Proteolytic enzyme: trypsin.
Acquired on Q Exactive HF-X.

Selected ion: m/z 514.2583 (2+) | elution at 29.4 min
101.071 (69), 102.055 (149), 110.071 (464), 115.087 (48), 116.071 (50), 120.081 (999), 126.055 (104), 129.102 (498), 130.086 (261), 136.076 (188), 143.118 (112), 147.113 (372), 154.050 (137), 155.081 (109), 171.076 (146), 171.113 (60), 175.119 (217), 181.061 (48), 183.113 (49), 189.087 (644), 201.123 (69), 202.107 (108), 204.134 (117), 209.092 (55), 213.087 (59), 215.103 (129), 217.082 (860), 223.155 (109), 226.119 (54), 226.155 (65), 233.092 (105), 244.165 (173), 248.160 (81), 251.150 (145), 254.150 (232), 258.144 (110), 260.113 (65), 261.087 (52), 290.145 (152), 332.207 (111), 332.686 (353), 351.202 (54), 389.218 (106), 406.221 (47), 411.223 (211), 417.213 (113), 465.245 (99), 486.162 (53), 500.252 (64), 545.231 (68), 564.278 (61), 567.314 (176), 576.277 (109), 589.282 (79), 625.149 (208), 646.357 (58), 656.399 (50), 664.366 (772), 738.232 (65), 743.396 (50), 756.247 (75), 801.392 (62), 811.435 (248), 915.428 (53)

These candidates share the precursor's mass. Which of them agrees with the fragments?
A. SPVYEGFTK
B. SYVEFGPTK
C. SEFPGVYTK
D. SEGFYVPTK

Option C. Matches among the b and y ions: 3 for A, 3 for B, 9 for C and 5 for D.

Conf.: secure, 99%
Annotated peaks: 102.06 [E immonium]; 120.08 [F immonium]; 129.10 [y1-H2O]; 130.09 [y1-NH3]; 136.08 [Y immonium]; 147.11 [y1]; 155.08 [int PG]; 189.09 [a2]; 217.08 [b2]; 248.16 [y2]; 254.15 [int PGV]; 332.69 [y6(2+)]; 406.22 [y7(2+)]; 411.22 [y3]; 417.21 [int PGVY]; 567.31 [y5]; 646.36 [y6-H2O]; 664.37 [y6]; 811.44 [y7]